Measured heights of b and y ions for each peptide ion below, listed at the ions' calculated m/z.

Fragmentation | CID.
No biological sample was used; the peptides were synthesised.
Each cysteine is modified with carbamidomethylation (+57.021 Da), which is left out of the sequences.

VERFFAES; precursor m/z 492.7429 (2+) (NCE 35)
229.118	3.00 b2
235.092	4.00 y2
306.130	3.00 y3
375.700	3.00 b6++
385.219	5.00 b3
440.222	100.00 b7++
453.198	3.00 y4
532.288	4.00 b4
600.266	4.00 y5
679.356	18.01 b5
750.393	27.00 b6
756.367	7.00 y6
879.436	23.00 b7

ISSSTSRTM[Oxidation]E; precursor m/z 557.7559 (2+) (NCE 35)
201.123	23.00 b2
288.155	2.00 b3
295.096	7.00 y2
375.187	5.00 b4
396.144	14.00 y3
414.182	3.00 y7++
457.698	50.00 y8++
476.235	18.01 b5
484.229	41.99 b9++
501.214	39.99 y9++
552.245	5.00 y4
639.277	50.98 y5
719.368	21.00 b7
740.324	54.98 y6
820.416	12.00 b8
827.356	29.00 y7
914.388	100.00 y8
967.451	4.00 b9
1001.420	17.00 y9

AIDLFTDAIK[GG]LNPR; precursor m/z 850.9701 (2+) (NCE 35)
272.172	24.00 y2
300.155	13.00 b3
386.215	48.00 y3
413.239	7.00 b4
463.283	1.00 y7++
499.299	52.00 y4
520.796	2.00 y8++
560.308	10.00 b5
571.320	3.00 y9++
601.824	1.00 b10++
644.854	8.00 y10++
658.366	1.00 b11++
661.356	9.00 b6
701.396	4.00 y11++
715.388	2.00 b12++
741.437	100.00 y5
758.910	18.01 y12++
776.383	14.00 b7
815.452	3.00 y13++
854.521	5.00 y6
925.558	32.01 y7
960.504	37.01 b9
1040.585	33.01 y8
1141.632	58.98 y9
1202.642	13.00 b10
1288.701	24.00 y10
1315.726	20.00 b11
1401.785	1.00 y11
1429.769	18.01 b12
1516.812	1.00 y12
1526.821	1.00 b13

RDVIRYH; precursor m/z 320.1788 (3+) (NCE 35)
156.077	52.98 y1
160.074	1.00 y2++
186.106	3.00 b3++
238.124	3.00 y3++
242.648	11.00 b4++
272.135	89.01 b2
294.666	20.00 y4++
320.698	2.00 b5++
344.200	100.00 y5++
371.204	52.98 b3
401.714	11.00 y6++
402.230	70.02 b6++
475.241	40.99 y3
484.288	17.00 b4
588.325	17.00 y4
687.394	2.00 y5

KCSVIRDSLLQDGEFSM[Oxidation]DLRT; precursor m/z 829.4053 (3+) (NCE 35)
252.642	2.00 y4++
276.167	3.00 y2
289.133	2.00 b2
389.251	39.99 y3
430.226	6.00 b7++
443.210	3.00 y7++
504.278	4.00 y4
507.732	2.00 y8++
530.284	6.00 b9++
586.826	18.99 b10++
588.317	5.00 b5
593.756	2.00 y10++
651.313	25.00 y5
657.785	2.00 y11++
708.369	62.01 b12++
714.327	6.00 y12++
736.880	5.00 b13++
738.345	23.00 y6
744.419	5.00 b6
770.869	7.00 y13++
801.401	40.99 b14++
814.385	9.00 y14++
859.445	7.00 b7
874.935	14.00 b15++
885.413	27.00 y7
918.451	8.00 b16++
946.477	2.00 b8
949.949	9.00 y16++
991.969	3.00 b17++
1006.491	4.00 y17++
1014.456	7.00 y8
1049.483	75.00 b18++
1056.026	5.00 y18++
1059.562	8.00 b9
1071.478	40.99 y9
1099.542	37.01 y19++
1106.025	5.00 b19++
1172.646	13.00 b10
1179.557	100.00 y20++
1184.075	5.00 b20++
1186.505	18.99 y10
1300.704	4.00 b11
1314.563	7.00 y11
1415.731	3.00 b12
1427.647	2.00 y12
1627.763	2.00 y14

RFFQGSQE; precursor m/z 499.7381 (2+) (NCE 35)
148.060	16.28 y1
276.119	25.59 y2
304.177	13.95 b2
318.666	4.65 b5++
362.182	13.95 b6++
363.151	13.95 y3
420.173	48.83 y4
426.212	30.22 b7++
451.245	44.19 b3
548.231	30.22 y5
579.304	72.07 b4
636.325	25.59 b5
695.299	11.63 y6
723.357	51.17 b6
851.416	100.00 b7

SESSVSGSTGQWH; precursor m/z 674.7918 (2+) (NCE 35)
217.082	3.00 b2
304.114	3.00 b3
342.156	7.00 y2
391.146	2.00 b4
430.188	1.00 y8++
470.215	3.00 y3
479.723	2.00 y9++
490.214	7.00 b5
523.239	4.00 y10++
527.236	15.00 y4
566.755	16.00 y11++
577.246	8.00 b6
628.284	18.99 y5
631.276	4.00 y12++
634.268	6.00 b7
715.316	12.00 y6
721.300	2.00 b8
772.337	41.99 y7
822.348	3.00 b9
859.369	100.00 y8
879.369	1.00 b10
958.438	13.00 y9
1007.428	4.00 b11
1045.470	10.00 y10
1132.502	7.00 y11
1193.507	4.00 b12